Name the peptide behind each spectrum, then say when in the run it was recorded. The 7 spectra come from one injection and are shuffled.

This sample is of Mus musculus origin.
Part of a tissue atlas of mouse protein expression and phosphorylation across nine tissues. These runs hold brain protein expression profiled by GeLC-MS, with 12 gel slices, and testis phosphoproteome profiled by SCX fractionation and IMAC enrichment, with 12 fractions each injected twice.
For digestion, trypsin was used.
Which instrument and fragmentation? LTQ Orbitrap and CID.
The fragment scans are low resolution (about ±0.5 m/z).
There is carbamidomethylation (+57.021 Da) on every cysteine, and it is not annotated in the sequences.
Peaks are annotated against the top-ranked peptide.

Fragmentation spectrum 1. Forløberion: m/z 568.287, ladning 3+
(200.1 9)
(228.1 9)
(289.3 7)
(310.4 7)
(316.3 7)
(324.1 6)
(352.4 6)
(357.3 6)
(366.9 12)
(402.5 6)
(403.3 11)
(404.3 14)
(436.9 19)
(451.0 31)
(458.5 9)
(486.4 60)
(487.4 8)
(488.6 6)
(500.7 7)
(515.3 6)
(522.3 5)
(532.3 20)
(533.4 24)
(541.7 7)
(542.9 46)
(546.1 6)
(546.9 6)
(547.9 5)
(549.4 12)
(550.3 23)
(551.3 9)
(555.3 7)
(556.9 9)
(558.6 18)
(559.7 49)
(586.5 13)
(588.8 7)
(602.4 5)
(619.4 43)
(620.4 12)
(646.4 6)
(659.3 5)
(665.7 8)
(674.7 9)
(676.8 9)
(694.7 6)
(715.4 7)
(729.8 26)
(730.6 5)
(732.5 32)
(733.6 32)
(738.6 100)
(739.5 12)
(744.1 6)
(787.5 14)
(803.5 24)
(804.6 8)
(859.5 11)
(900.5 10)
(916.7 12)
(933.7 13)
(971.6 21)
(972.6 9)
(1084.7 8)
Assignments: {"y2 +NR": 289.3, "y3 +D": 404.3, "y4 +Q": 532.3, "y5 +S": 619.4, "y5^2": 310.4, "y6 +I": 732.5, "y6^2": 366.9, "y7 +A": 803.5, "y7^2": 402.5, "y8 +I": 916.7, "y12^2": 674.7, "y14^2 +GA": 738.6, "b2 +NI": 228.1, "b7": 659.3, "b8 +Q": 787.5, "b9 +I": 900.5, "b9^2": 451.0, "b10 +A": 971.6, "b10^2": 486.4, "b11 +I": 1084.7, "b11^2": 542.9, "b12^2 +S": 586.5, "y4-NH3": 515.3, "y5-NH3": 602.4, "y6-NH3": 715.4, "y5+i": 620.4, "y7+i": 804.6, "b10+i": 972.6}
Rank 1: NIGAGVM(+15.99)QIAISQDNR, confident
RT (min): 46.1

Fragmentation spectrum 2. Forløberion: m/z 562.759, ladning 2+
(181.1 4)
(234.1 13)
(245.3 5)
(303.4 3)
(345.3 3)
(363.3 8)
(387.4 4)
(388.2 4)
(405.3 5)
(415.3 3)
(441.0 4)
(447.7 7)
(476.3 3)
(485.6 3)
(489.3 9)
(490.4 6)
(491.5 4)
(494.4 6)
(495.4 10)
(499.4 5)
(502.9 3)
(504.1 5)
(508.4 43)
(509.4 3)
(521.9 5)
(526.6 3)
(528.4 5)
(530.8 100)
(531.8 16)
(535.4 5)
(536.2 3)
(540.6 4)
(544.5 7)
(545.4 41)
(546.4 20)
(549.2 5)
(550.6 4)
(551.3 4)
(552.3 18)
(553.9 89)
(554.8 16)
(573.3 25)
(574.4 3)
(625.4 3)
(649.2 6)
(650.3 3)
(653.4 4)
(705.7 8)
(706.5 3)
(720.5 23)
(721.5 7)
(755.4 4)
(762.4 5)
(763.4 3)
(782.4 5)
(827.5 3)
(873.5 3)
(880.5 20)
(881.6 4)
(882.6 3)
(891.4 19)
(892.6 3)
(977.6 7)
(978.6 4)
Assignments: {"y2 +SK": 234.1, "y3 +E": 363.3, "y4 +I": 476.3, "y5 +P": 573.3, "y6 +F": 720.5, "y7 +C": 880.5, "y8 +P": 977.6, "y8^2": 489.3, "b3 +M(+15.99)PC": 405.3, "b4 +F": 552.3, "b5 +P": 649.2, "b6 +I": 762.4, "b7 +E": 891.4, "b7-H2O": 873.5, "prec-H2O^2": 553.9, "y5+i": 574.4, "b5+i": 650.3, "y6+i": 721.5, "b6+i": 763.4, "y7+i": 881.6, "b7+i": 892.6}
Rank 1: M(+15.99)PCFPIESK, confident
RT (min): 40.4

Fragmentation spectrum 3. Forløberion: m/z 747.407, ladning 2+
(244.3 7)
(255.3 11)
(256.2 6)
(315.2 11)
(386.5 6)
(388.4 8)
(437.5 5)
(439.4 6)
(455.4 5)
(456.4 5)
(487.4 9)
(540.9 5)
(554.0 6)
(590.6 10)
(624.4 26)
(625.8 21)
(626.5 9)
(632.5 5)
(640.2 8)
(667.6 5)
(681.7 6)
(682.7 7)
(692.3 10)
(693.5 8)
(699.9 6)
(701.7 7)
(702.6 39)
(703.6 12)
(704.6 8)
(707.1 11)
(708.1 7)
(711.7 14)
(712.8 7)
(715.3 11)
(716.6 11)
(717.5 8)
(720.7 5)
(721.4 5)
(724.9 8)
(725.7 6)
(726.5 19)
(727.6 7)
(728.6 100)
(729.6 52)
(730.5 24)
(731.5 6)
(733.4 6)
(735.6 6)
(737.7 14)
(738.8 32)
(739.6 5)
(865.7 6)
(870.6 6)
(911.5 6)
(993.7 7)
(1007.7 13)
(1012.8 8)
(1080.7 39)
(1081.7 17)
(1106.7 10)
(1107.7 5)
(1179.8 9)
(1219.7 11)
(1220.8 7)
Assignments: {"y3 +LQK": 388.4, "y4 +V": 487.4, "y5 +H": 624.4, "y7 +QI": 865.7, "y8 +Q": 993.7, "y9 +S": 1080.7, "y9^2": 540.9, "y10 +V": 1179.8, "y10^2": 590.6, "b2 +NE": 244.3, "b3 +A": 315.2, "b8": 870.6, "b9 +H": 1007.7, "b10 +V": 1106.7, "b11 +L": 1219.7, "prec-H2O^2": 738.8, "y9+i": 1081.7, "b10+i": 1107.7, "b11+i": 1220.8}
Rank 1: NEAVSQQIHVLQK, confident
RT (min): 36.9

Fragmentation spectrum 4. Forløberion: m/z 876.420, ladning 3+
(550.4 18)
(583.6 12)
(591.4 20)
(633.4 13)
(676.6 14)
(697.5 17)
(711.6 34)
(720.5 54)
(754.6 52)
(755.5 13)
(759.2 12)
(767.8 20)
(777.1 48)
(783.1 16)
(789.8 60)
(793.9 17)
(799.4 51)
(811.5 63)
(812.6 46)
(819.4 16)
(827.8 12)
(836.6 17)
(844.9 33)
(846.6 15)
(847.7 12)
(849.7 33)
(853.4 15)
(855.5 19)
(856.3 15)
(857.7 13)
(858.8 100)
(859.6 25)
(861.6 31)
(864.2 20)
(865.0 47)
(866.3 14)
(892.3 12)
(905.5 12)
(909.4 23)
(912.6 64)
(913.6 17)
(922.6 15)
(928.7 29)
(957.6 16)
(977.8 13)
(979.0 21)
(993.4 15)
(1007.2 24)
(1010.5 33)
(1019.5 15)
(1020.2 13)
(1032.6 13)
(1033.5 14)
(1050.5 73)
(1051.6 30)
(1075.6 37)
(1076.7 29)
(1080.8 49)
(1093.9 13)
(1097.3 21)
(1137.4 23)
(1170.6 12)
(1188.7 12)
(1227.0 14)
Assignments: {"y4": 550.4, "y5 +F": 697.5, "y6 +G": 754.6, "y7 +G": 811.5, "y8 +T": 912.6, "y9 +Y": 1075.6, "y10 +L": 1188.7, "y11^2 +Y": 676.6, "y13^2 +PE": 789.8, "y14^2 +Q": 853.4, "y17^2 +PAY": 1019.5, "b5": 591.4, "b8 +PAY": 922.6, "b9 +Q": 1050.5, "b12^2 +PEY": 720.5, "b13^2 +L": 777.1, "b14^2 +Y": 858.8, "b19^2": 1097.3, "b8-NH3": 905.5, "b9-H2O": 1032.6, "b12-H2O^2": 711.6, "b14-H2O^2": 849.7, "b20^2 or y10-H2O": 1170.6, "y6+i": 755.5, "y8+i": 913.6, "b9+i": 1051.6, "y9+i": 1076.7}
Rank 1: TLTM(+15.99)QPAYQPEYLYTGGFDFLR, confident
RT (min): 78.5

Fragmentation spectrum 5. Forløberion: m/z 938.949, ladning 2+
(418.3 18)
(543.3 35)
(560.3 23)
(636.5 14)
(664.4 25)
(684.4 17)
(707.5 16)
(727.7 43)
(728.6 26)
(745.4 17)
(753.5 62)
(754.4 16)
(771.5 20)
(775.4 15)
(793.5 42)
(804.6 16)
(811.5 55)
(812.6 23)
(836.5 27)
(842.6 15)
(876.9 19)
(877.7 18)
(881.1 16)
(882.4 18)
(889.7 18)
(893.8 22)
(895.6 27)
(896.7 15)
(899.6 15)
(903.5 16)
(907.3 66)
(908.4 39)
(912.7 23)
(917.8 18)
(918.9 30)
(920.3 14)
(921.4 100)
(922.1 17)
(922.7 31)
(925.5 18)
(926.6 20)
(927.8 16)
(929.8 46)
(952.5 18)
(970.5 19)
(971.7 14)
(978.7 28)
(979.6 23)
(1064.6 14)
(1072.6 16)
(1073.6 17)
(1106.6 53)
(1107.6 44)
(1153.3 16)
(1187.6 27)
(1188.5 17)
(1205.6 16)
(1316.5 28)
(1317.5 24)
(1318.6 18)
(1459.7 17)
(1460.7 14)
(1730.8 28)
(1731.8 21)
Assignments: {"y4": 418.3, "y6 +AA": 560.3, "y7 +M(+15.99)": 707.5, "y8 +E": 836.5, "y9 +A": 907.3, "y10 +A": 978.7, "y11 +Q": 1106.6, "y12 +V": 1205.6, "b8": 771.5, "b9 +Q": 899.6, "b10 +A": 970.5, "b15": 1459.7, "b18 +DGV": 1730.8, "y12-H2O": 1187.6, "b8-H2O": 753.5, "b9-NH3": 882.4, "b10-H2O": 952.5, "a6 or y6-NH3": 543.3, "prec-H2O^2": 929.8, "b8-H2O+i": 754.4, "y9+i": 908.4, "b10+i": 971.7, "y11+i": 1107.6, "y12-H2O+i": 1188.5, "b15+i": 1460.7, "b18+i": 1731.8}
Rank 1: DALAEATVQAAEM(+15.99)AADGVK, confident
RT (min): 66.5

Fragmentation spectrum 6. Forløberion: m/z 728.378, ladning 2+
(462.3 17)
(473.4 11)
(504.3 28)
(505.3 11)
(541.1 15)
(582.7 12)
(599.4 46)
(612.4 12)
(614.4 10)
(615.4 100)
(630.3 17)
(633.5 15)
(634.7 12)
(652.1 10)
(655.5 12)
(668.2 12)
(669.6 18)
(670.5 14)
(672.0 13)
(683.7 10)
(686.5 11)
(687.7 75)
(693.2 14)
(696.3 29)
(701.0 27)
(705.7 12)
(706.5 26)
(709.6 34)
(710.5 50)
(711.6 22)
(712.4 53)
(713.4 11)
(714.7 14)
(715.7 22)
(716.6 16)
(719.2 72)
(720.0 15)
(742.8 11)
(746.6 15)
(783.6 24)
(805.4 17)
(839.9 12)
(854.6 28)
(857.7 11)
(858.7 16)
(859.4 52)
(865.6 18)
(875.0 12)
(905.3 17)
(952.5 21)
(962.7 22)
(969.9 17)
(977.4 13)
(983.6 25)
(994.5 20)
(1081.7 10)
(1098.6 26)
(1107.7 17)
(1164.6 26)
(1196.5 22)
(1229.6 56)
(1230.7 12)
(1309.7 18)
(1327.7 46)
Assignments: {"y4": 462.3, "y5 +H": 599.4, "y6 +L": 712.4, "y7 +A": 783.6, "y8 +A": 854.6, "y9 +E": 983.6, "y10 +D": 1098.6, "y11 +M": 1229.6, "y11^2": 615.4, "y12^2 +I": 672.0, "b4": 473.4, "b9": 994.5, "b10 +L": 1107.7, "b12 +SD": 1309.7, "prec-H2O^2": 719.2, "y6+i": 713.4, "y11+i": 1230.7}
Rank 1: IIMDEAALHLSDK, confident
RT (min): 50.4

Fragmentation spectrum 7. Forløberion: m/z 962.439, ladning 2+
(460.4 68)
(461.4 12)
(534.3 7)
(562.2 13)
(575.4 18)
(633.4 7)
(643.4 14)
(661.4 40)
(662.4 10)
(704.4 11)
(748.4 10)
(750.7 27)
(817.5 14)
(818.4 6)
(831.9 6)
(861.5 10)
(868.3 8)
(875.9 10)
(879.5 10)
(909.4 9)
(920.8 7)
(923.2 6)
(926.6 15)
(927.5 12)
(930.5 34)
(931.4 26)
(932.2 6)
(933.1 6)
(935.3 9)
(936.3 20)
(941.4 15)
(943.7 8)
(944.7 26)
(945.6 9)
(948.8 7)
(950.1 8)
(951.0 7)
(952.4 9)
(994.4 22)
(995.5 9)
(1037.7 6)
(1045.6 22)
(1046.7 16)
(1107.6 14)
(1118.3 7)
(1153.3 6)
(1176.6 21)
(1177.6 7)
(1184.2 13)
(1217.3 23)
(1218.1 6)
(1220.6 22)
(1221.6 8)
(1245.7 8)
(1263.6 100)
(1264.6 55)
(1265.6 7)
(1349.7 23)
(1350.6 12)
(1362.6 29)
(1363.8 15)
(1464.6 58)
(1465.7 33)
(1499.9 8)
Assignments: {"y4": 460.4, "y5 +D": 575.4, "y6 +E": 704.4, "y7 +L": 817.5, "y8 +L": 930.5, "y9 +D": 1045.6, "y10 +M": 1176.6, "y11 +S": 1263.6, "y12 +V": 1362.6, "y13 +H": 1499.9, "y13^2": 750.7, "b5": 562.2, "b6 +V": 661.4, "b7 +S": 748.4, "b8 +M": 879.5, "b9 +D": 994.4, "b10 +L": 1107.6, "b11 +L": 1220.6, "b12 +E": 1349.7, "b13 +D": 1464.6, "y11-H2O": 1245.7, "b6-H2O": 643.4, "b8-H2O": 861.5, "a5": 534.3, "a6": 633.4, "y4+i": 461.4, "b6+i": 662.4, "y7+i": 818.4, "b9+i": 995.5, "y9+i": 1046.7, "y10+i": 1177.6, "b11+i": 1221.6, "y11+i": 1264.6, "b12+i": 1350.6, "y12+i": 1363.8, "b13+i": 1465.7}
Rank 1: SSSYHVSMDLLEDPTSR, confident
RT (min): 55.1